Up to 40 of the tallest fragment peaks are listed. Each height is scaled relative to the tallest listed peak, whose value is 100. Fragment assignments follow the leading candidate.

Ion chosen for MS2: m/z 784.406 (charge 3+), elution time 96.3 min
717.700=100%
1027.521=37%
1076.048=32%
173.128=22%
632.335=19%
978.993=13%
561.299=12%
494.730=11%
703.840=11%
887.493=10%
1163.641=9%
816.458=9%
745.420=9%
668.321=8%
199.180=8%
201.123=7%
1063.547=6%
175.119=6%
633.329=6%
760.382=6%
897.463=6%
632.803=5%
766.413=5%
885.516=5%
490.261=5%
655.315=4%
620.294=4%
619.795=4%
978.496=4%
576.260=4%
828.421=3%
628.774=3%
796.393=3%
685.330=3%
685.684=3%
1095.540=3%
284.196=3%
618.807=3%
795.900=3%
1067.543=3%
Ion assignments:
| m/z | ion |
|---|---|
| 175.119 | y1 +R |
| 490.261 | y4 +SVE |
| 561.299 | y5 +A |
| 632.335 | y6 +A |
| 745.420 | y7 +L |
| 816.458 | y8 +A |
| 887.493 | y9 +A |
| 1163.641 | y11 +YI |
| 766.413 | y14++ +RPD |
| 897.463 | y16++ +FD |
| 978.993 | y17++ +Y |
| 1027.521 | y18++ +P |
| 1076.048 | y19++ +P |
| 717.700 | y19+++ |
| 201.123 | b2 +TV |
| 1067.543 | y19-NH3++ |
| 173.128 | a2 |
Best match: TVPPYFDRPDYIAALAASVER
How sure: 99%
Modified residues: none
Theoretical neutral mass: 2350.1957 Da
Explained intensity: 73%
Cleavages seen: 13 of 20
Neutral mass: 2350.196 Da
Residues whose order the peaks leave open: T1-V2, F6-D7, R8-D10, Y11-I12, S18-E20

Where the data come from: This sample is of Paracoccus denitrificans SD1 origin. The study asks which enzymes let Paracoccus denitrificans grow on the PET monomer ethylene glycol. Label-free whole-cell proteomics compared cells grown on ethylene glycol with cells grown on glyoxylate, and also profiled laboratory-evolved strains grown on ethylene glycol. Sample details: material: cells. Proteins were digested with trypsin. Instrument: Orbitrap Exploris 480, HCD.